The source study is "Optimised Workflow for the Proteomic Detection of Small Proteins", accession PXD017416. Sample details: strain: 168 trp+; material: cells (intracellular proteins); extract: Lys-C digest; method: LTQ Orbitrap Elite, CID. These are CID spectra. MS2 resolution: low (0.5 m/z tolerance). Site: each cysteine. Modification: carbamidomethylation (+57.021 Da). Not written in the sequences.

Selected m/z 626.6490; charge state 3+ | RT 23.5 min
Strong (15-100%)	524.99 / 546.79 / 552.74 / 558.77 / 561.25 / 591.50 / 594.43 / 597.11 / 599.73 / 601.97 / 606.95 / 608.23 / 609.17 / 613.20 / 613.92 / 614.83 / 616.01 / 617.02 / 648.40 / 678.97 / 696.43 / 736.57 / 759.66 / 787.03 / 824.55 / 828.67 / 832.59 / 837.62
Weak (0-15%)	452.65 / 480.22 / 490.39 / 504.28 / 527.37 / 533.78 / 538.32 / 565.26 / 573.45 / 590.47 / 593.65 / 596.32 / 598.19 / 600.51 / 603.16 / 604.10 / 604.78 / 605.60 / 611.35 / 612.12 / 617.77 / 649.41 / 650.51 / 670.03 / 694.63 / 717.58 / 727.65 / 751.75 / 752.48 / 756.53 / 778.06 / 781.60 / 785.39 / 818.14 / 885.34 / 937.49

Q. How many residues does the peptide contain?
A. 18 amino acid residues.

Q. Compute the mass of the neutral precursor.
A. It comes to 1876.925 Da, via (m/z − 1.00728) × 3.

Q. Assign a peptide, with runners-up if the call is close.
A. GFTTDIGGRTSHSAIMAR
Match probability: 99%

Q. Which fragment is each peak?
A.
* 490.39 = y4
* 561.25 = y5
* 648.40 = y6
* 785.39 = y7
* 565.26 = y10++
* 678.97 = y13++
* 736.57 = y14++
* 787.03 = y15++
* 837.62 = y16++
* 558.77 = y16+++
* 538.32 = b11-H2O++
* 649.41 = y6 M+1